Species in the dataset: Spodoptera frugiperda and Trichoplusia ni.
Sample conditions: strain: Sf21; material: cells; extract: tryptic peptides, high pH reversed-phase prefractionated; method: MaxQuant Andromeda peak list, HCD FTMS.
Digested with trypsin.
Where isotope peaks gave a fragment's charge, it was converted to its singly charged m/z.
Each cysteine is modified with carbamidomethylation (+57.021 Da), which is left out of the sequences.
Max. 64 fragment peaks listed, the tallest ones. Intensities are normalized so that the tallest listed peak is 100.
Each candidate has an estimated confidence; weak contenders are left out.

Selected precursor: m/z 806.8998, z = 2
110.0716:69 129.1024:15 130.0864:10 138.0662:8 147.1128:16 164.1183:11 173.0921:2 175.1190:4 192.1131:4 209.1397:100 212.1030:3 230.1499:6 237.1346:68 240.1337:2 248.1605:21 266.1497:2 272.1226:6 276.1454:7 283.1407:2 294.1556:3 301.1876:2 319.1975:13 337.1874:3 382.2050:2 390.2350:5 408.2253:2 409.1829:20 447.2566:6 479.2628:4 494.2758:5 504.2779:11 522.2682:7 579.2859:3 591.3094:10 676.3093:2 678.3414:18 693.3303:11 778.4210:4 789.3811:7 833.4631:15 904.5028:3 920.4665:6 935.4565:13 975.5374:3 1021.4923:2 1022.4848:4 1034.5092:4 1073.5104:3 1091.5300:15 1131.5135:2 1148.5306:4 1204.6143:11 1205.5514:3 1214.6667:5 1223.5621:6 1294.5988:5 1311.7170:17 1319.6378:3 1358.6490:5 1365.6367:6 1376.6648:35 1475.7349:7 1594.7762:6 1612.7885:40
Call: HVGDLGNIESSGGAATK
Probability correct: 99%
Runners-up: nothing close
Modifications: none | Formula: C66H109N21O26 | Theoretical neutral mass: 1611.7853 Da | Precursor mass error: -0.1 ppm | Bonds covered: 15 of 16 | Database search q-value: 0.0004 | Order not fixed by the main ion series: I8-E9
Fragment assignments: 209.1397 is a2, 110.0716 is imm(H), 237.1346 is b2, 1612.7885 is precursor, 1376.6648 is y15, 248.1605 is y2, 409.1829 is b4, 678.3414 is y8, 147.1128 is y1, 1091.5300 is y12, 129.1024 is y1-H2O, 935.4565 is b9, 319.1975 is y3, 504.2779 is y6, 1204.6143 is y13, 693.3303 is b7, 591.3094 is y7, 130.0864 is y1-NH3, 1475.7349 is y16, 522.2682 is b5, 276.1454 is b3-H2O, 789.3811 is b8-NH3, 447.2566 is y5, 920.4665 is y10, 1223.5621 is b13, 272.1226 is VGD internal, 230.1499 is y2-H2O, 1365.6367 is b15, 1358.6490 is y15-H2O, 390.2350 is y4, 1294.5988 is b14, 1148.5306 is b12-H2O, 1022.4848 is b10, 1034.5092 is y11, 579.2859 is b6, 294.1556 is b3, 1319.6378 is y14, 1205.5514 is b13-H2O, 173.0921 is AT internal, 301.1876 is y3-H2O, 676.3093 is b7-NH3